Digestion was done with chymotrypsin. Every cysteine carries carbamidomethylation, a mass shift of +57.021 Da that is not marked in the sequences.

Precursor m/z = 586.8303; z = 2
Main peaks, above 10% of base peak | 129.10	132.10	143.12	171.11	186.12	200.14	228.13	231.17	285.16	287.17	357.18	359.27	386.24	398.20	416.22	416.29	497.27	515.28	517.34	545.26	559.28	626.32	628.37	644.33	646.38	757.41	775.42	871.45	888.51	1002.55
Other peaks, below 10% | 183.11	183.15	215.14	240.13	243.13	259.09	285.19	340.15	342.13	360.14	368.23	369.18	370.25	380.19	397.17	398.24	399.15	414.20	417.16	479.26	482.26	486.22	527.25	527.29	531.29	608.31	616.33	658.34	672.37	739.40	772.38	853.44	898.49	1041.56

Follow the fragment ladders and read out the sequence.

Precursor: m/z 586.8303; charge: 2+; neutral mass: 1171.646 Da.

y ions in order from the C-terminus, measured from water plus a proton (19.018):
y1 132.10: +113.08 = L/I
y2 231.17: +99.07 = V
y3 359.27: +128.10 = K
y4 416.29: +57.02 = G
y5 517.34: +101.05 = T
y6 646.38: +129.04 = E
y7 775.42: +129.04 = E
y8 888.51: +113.09 = L/I
y9 1002.55: +114.04 = N
Remainder from the last y ion to MH+: 170.10 = a gap that may be A + V, or G + L/I (this step gives no order)

b ions, from the N-terminus, starting at a proton (1.007):
b2 171.11: +170.10 = a gap that may be A + V, or G + L/I (this step gives no order)
b3 285.16: +114.05 = N
b4 398.24: +113.08 = L/I
b5 527.29: +129.05 = E
b(n) 1041.56: +514.27 = a stretch that the mass alone does not identify
Last b ion to MH+ minus water: 113.08 = L/I

Result: {170.10}NLEETGKVL, incomplete where a mass is shown. Leu and Ile weigh the same, so both are written L.

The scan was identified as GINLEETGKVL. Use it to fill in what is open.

170.10: GI, 170.106 by calculation
Calculated mass 1171.645 Da; observed 1171.646 Da.

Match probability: 99%
Ions assigned: 143.12: a2, 285.16: b3, 171.11: b2, 200.14: IN-CO internal, 186.12: GK internal, 287.17: TGK internal, 775.42: y7, 228.13: IN internal, 757.41: y7-H2O, 386.24: TGKV internal, 646.38: y6, 517.34: y5, 132.10: y1, 231.17: y2, 1002.55: y9, 416.29: y4, 357.18: NLE internal, 628.37: y6-H2O, 888.51: y8, 359.27: y3, 416.22: ETGK internal, 1041.56: b10, 398.24: b4, 370.25: a4, 486.22: NLEE internal, 243.13: LE internal, 342.13: EET-H2O internal, 285.19: GKV internal, 360.14: EET internal, 259.09: EE internal, 417.16: EETG internal, 527.29: b5, 215.14: LE-CO internal